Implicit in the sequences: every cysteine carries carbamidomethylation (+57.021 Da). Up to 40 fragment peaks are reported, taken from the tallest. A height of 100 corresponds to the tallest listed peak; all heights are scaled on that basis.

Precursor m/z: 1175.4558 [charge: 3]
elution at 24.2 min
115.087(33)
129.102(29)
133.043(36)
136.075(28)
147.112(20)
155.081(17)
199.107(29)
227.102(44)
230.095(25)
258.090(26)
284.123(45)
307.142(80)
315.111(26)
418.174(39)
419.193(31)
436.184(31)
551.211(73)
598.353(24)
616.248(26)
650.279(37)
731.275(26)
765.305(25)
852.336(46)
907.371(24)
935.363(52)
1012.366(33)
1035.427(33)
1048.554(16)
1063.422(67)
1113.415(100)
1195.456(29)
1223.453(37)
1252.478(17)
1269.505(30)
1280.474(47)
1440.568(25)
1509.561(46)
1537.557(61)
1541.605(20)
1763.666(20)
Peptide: CTN(-nh3)TRDGFQCGPCPEGYTGNGVTCSDVDECK, 70%
Explained peaks: 129.102 -> y1-H2O, 133.043 -> a1, 136.075 -> imm Y, 147.112 -> y1, 155.081 -> internal GP, 199.107 -> internal PE-CO, 227.102 -> internal PE, 230.095 -> internal PC-CO, 258.090 -> internal PC, 284.123 -> internal PEG, 307.142 -> y2, 315.111 -> internal CGP, 418.174 -> y3-H2O, 436.184 -> y3, 551.211 -> y4, 616.248 -> b5, 650.279 -> y5, 731.275 -> b6, 765.305 -> y6, 852.336 -> y7, 907.371 -> a8, 935.363 -> b8, 1012.366 -> y8, 1035.427 -> a9, 1063.422 -> b9, 1113.415 -> y9, 1195.456 -> y10-NH3, 1223.453 -> b10, 1252.478 -> y11-NH3, 1269.505 -> y11, 1280.474 -> b11, 1440.568 -> y13, 1509.561 -> a13, 1537.557 -> b13, 1541.605 -> y14, 1763.666 -> b15

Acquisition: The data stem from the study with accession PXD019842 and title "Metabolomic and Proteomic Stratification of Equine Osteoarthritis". The sample was sourced from Equus caballus. The protease here was trypsin. The measurements were made on Q Exactive.